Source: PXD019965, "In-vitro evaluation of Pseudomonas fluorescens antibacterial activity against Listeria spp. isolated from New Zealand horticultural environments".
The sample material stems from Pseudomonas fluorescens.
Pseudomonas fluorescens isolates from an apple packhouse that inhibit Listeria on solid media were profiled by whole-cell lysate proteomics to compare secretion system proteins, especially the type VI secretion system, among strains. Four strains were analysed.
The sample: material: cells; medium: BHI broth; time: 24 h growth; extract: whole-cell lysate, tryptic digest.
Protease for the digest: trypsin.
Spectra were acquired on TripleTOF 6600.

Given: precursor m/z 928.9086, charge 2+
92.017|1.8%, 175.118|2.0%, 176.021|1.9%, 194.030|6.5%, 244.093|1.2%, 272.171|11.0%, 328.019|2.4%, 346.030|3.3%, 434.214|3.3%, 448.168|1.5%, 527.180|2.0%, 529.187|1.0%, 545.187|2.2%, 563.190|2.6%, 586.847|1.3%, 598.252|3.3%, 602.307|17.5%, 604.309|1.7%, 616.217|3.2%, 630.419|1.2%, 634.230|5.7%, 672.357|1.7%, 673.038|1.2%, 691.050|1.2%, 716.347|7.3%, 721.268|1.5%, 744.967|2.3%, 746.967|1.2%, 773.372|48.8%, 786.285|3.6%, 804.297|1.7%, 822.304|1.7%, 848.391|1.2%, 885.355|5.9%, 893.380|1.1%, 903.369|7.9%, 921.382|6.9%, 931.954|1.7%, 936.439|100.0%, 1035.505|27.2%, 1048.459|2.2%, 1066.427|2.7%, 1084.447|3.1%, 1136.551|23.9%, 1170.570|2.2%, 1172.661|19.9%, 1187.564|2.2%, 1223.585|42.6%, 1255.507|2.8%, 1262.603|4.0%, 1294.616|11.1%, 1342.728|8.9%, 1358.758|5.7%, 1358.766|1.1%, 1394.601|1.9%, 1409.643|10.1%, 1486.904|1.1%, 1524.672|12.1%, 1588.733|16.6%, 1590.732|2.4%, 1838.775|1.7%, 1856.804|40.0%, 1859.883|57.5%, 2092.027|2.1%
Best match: SSSADDASTVYGNPAGMAR (99%)
Mods: none; Calculated mass: 1855.8007 Da; Backbone bonds with an ion: 12 of 18; Stretches of unproven order: S1-A4, P14-A15, G16-A18
Ion assignments:
175.118	y1
244.093	b3-H2O
434.214	y4
448.168	b5
545.187	b6-H2O
563.190	b6
602.307	y6
616.217	b7-H2O
634.230	b7
716.347	y7
721.268	b8
773.372	y8
804.297	b9-H2O
822.304	b9
893.380	a10
903.369	b10-H2O
921.382	b10
936.439	y9
1035.505	y10
1066.427	b11-H2O
1084.447	b11
1136.551	y11
1223.585	y12
1255.507	b13
1294.616	y13
1409.643	y14
1524.672	y15
1856.804	precursor